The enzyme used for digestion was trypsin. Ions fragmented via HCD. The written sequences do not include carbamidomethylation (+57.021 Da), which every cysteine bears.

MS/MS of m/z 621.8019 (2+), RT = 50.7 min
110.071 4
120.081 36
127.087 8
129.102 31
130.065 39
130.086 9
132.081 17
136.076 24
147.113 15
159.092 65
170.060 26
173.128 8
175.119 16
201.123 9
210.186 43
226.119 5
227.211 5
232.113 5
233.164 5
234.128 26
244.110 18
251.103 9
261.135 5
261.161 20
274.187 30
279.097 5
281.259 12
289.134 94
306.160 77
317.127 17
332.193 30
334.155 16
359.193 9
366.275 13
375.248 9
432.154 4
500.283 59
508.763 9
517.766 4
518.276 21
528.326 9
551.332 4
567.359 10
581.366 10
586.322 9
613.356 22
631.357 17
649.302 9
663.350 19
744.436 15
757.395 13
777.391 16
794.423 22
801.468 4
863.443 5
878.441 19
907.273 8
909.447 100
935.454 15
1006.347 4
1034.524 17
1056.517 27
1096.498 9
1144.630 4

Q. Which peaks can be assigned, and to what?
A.
147.113,y1
332.193,y3
518.276,y4
631.357,y5
794.423,y6
909.447,y7
1056.517,y8
334.155,b2
1096.498,b8
129.102,y1-H2O
130.086,y1-NH3
777.391,y6-NH3
306.160,a2
251.103,internal DY-CO
279.097,internal DY
120.081,Imm-F
136.076,Imm-Y
159.092,Imm-W

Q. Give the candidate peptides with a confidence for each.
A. WFDYLWANK
Confidence in the match: 99%

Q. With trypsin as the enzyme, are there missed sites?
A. Zero.